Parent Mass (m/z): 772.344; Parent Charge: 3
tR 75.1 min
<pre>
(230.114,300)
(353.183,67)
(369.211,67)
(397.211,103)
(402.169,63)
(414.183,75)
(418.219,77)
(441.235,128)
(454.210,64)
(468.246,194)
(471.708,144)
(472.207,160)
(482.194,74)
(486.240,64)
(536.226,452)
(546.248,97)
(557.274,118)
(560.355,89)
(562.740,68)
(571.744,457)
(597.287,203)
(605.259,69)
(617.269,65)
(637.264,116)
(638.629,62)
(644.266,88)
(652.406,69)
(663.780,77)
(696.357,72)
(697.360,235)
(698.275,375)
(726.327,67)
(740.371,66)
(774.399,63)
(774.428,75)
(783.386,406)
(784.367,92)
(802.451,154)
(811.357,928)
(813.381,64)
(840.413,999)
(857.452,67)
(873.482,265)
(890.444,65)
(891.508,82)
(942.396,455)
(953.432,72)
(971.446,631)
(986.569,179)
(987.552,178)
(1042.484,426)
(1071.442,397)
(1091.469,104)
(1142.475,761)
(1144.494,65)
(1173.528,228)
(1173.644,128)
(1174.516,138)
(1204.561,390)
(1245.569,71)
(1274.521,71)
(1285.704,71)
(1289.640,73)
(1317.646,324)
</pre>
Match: LEDFYRFSWEDGM[Oxidation]TNGFGK
Estimated probability: 0.60
Lower-ranked matches: anything else (confidence 0.40)
Assignments:
m/z 414.183: y8^2
m/z 942.396: y9
m/z 471.708: y9^2
m/z 1071.442: y10
m/z 536.226: y10^2
m/z 971.446: b7
m/z 486.240: b7^2
m/z 663.780: y12-18^2
m/z 472.207: y9^2 iso1

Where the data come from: The biological source of the sample is Homo sapiens. The sample: material: cerebral cortex; clinical group: Alzheimer disease; extract: sarkosyl-insoluble fraction. Protein cleavage by trypsin. The mass spectrometer was timsTOF Pro.